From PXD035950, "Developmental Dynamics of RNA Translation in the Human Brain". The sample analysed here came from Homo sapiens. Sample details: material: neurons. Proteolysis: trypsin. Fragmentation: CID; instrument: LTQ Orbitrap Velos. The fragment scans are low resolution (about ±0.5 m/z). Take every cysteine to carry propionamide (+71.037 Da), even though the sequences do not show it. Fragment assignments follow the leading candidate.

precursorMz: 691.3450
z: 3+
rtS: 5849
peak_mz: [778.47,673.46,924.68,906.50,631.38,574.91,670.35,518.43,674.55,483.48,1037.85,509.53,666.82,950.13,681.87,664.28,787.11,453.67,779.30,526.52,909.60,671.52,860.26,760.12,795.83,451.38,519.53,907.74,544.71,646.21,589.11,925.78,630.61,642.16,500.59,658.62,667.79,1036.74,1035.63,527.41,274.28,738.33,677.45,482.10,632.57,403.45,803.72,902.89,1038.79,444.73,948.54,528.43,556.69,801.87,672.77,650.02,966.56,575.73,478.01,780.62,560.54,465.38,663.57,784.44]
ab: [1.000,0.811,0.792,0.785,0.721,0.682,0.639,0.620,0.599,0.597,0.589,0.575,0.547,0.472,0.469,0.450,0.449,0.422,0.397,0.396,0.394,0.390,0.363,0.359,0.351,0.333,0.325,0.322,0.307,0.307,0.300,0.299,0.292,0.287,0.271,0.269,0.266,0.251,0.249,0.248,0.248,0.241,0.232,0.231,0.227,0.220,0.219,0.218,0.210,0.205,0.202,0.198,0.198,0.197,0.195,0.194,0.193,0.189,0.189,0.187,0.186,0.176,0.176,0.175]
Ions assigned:
- 274.28: y2
- 403.45: y3
- 631.38: y5
- 778.47: y6
- 906.50: y7
- 1035.63: y8
- 518.43: y8++
- 574.91: y9++
- 760.12: y12++
- 795.83: y13++
- 860.26: y14++
- 483.48: b4
- 465.38: b4-H2O
- 924.68: y15++ or b8
- 632.57: y5 13C
- 779.30: y6 13C
Match: (-17.03)-QLEEAKELLEQM(+15.99)DLEVR [99%]
Chemical formula: C88H146N22O33S
Calculated mass: 2071.0143 Da
Matched intensity: 34%
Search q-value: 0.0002
Source protein: Vesicle transport through interaction with t-SNAREs homolog 1A (VTI1A, Q96AJ9)
Protein's organism: Homo sapiens
Neutral mass: 2071.013 Da
Residues the ladder does not order: Q1-E3, K6-L8, D13-L14, V16-R17